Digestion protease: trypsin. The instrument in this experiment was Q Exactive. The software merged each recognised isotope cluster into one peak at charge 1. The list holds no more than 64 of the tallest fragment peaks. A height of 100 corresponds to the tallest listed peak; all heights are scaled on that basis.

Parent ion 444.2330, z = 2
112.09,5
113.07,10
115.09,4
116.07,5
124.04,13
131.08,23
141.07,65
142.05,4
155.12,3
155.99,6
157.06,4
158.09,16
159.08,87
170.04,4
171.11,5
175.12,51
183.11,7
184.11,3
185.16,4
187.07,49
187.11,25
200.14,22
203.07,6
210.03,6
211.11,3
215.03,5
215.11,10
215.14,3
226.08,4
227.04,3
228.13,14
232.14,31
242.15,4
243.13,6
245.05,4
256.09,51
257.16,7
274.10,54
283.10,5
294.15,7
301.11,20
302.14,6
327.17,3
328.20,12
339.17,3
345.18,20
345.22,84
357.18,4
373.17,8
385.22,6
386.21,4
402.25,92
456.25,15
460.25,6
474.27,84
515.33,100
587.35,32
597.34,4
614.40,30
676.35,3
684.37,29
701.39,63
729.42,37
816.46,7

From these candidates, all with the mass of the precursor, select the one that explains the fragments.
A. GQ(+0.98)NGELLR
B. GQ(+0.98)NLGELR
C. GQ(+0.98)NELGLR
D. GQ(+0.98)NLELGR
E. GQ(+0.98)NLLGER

D

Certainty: 95%
Identified fragments: immonium R-NH3 112.09; y1-NH3 158.09; a2 159.08; b2-NH3 170.04; LG internal 171.11; y1 175.12; b2 187.07; NL-CO internal 200.14; y2-NH3 215.11; LE-CO internal 215.14; NL internal 228.13; y2 232.14; LE internal 243.13; b3-H2O 283.10; b3 301.11; y3-NH3 328.20; y3 345.22; Q(+0.98)NL internal 357.18; y4-H2O 456.25; y4 474.27; y5 587.35; y6-NH3 684.37; y6 701.39